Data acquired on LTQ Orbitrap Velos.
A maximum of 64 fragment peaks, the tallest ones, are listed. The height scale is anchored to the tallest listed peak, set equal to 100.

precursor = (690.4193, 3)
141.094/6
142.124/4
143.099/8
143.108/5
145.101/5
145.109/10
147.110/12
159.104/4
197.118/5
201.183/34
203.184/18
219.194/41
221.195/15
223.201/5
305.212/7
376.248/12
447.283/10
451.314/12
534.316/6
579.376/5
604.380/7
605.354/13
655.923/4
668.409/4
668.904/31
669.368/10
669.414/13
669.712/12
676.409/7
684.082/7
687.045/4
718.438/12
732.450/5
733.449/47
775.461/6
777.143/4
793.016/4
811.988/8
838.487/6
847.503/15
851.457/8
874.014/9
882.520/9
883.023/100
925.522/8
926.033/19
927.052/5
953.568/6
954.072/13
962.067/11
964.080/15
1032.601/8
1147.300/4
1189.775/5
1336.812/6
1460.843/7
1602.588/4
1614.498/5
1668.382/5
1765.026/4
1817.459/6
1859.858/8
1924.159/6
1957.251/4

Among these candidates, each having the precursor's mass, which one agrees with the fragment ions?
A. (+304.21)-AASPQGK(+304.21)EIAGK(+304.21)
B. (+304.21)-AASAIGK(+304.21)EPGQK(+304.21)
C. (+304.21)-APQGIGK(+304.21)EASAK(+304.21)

(+304.21)-AASAIGK(+304.21)EPGQK(+304.21), listed as B. Compare the matched b and y ions: 8 for A, 15 for B and 4 for C.

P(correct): 99%
Peak identities: y(4) (733.449); b(8)^2 (668.904); y(11)^2 (847.503); b(8)^2 13C (669.414); b(4) (605.354); b(1) (376.248); y(1) (451.314); b(5) (718.438); b(2) (447.283); y(10)^2 (811.988); b(7)^2 (604.380); y(7)^2 (676.409); intact tag (305.212); b(6) (775.461); b(3) (534.316); y(11)-H2O^2 (838.487); b(8) (1336.812); IGK(+304.21)E internal (732.450); y(2) (579.376)